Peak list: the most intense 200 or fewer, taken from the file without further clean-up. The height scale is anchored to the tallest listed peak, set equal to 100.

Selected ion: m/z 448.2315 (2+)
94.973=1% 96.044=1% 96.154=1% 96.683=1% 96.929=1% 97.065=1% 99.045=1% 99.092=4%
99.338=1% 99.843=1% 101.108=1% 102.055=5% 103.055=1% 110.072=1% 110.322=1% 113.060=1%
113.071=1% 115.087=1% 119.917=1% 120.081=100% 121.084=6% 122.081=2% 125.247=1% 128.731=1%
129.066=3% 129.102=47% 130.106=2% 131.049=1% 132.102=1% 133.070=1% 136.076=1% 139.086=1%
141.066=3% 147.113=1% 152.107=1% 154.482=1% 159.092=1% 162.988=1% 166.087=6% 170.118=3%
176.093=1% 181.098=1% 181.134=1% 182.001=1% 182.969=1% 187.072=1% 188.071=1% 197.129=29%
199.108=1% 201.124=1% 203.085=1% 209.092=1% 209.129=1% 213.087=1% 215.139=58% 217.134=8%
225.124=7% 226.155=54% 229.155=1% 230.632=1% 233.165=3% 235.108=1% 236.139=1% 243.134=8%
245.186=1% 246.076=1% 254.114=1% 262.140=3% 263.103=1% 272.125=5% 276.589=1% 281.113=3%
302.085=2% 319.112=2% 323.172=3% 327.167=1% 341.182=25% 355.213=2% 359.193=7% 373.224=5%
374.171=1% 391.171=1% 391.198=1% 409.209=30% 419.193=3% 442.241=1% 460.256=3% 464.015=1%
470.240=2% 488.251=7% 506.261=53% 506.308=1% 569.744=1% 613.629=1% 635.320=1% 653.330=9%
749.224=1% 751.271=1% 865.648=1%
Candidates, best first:
- ELFPKDF, probability 99%
Calculated mass: 894.4487 Da | Error: -0.3 ppm | Intensity explained: 69% | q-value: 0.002 | From protein: Transcription initiation factor IIB (ttb-1, O16991) | Organism: Caenorhabditis elegans | Observed mass: 894.448 Da
Peak labels:
ion	m/z
Imm-F	120.08
a2+	215.14
int PK	226.16
y4+	506.26
y3+	409.21
int PKD	341.18
y5+	653.33
b2+	243.13
y4-H2O+	488.25
b2-H2O+	225.12
y1+	166.09
Imm-F 13C	121.08
int FPK	373.22
a1+	102.06
y2+	281.11
y3-H2O+	391.20
y5-H2O+	635.32
y2-H2O+	263.10
y5++	327.17
Imm-K	101.11

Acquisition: The origin of the sample is Caenorhabditis elegans. Experimental condition: strain: syp-4::ha(ie29); gfp::cosa-1(meIs8); genotype: HA-tagged SYP-4, GFP-tagged COSA-1; material: meiotic nuclei from germline; time: young adult (48 hours after L1); medium: peptone-enriched nematode growth medium with E. coli OP50; treatment: bait: anti-HA antibody (SYP-4::HA); extract: anti-HA immunoprecipitation, in-gel digestion. Digestion of the proteins employed chymotrypsin.